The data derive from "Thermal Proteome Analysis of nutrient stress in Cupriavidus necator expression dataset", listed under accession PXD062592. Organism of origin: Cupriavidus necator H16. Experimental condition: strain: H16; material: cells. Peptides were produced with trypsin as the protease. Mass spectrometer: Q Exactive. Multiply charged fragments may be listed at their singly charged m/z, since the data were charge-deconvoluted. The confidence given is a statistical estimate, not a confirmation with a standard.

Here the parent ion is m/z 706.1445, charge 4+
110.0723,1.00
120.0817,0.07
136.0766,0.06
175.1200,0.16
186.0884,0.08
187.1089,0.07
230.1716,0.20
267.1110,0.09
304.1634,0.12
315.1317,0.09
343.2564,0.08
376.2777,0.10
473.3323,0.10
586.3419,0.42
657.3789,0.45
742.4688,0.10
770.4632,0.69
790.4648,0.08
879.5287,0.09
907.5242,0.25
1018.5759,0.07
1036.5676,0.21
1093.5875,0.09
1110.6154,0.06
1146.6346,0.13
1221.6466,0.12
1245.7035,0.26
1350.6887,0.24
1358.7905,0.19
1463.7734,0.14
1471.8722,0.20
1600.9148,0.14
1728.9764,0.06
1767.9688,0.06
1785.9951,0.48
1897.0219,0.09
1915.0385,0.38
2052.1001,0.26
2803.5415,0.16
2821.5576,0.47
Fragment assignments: y1 175.1200, y2 304.1634, y4 790.4648, y6 1018.5759, y7 1146.6346, y8 1245.7035, y9 1358.7905, y10 1471.8722, y11 1600.9148, y12 1728.9764, y13 1785.9951, y14 1915.0385, y15 2052.1001, b1 343.2564, b3 586.3419, b4 657.3789, b5 770.4632, b6 907.5242, b7 1036.5676, b8 1093.5875, b9 1221.6466, b10 1350.6887, b11 1463.7734, y14-H2O 1897.0219, a5 742.4688, a6 879.5287, precursor 2821.5576, internal-GQ 186.0884, internal-HE 267.1110, internal-QDA 315.1317, imm. H 110.0723, whole tag 230.1716
Proposed sequence: [TMT6plex]-IQDALHEGQELIVQVEK[TMT6plex]EER
Estimated probability: 99%
Chemical formula: C117[13C]8H207N31[15N]2O40
Mass error: +3.6 ppm
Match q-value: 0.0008
From protein: Ribonuclease E (cafA2, Q0K8K8)
Taxon: Cupriavidus necator